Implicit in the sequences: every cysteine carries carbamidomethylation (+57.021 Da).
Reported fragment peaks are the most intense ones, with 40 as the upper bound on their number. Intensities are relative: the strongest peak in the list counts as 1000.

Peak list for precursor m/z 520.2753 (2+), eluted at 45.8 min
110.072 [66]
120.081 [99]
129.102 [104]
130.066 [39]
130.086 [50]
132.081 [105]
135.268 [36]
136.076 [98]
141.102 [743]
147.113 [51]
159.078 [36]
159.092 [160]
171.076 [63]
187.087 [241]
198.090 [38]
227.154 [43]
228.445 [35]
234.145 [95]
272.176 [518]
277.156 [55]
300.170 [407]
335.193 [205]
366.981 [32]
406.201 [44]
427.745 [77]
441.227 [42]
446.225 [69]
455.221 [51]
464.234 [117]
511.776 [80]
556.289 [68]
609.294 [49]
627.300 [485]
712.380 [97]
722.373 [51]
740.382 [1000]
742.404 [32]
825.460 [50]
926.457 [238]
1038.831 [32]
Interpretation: LWIYETSK (secure)
Mods: none
Calculated monoisotopic mass: 1038.5386 Da
Error: -2.5 ppm
Intensity explained: 64%
Bonds covered: 7 of 7
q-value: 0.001
Protein's organism: Rattus norvegicus
Neutral mass: 1038.536 Da
Residues the ladder does not order: none
What each peak is: y1 (147.113), y2 (234.145), y3 (335.193), y4 (464.234), y5 (627.300), y6 (740.382), y7 (926.457), b2 (300.170), y1-H2O (129.102), y1-NH3 (130.086), y4-H2O (446.225), y5-H2O (609.294), y6-H2O (722.373), y7-NH3^2 (455.221), a2 (272.176), internal-IY (277.156), Y immonium (136.076), W immonium (159.092)

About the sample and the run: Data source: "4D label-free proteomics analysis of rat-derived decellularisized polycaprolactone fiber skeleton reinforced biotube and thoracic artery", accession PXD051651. Species: Rattus norvegicus. Protein digestion was performed with trypsin. These are HCD spectra acquired on Orbitrap Fusion.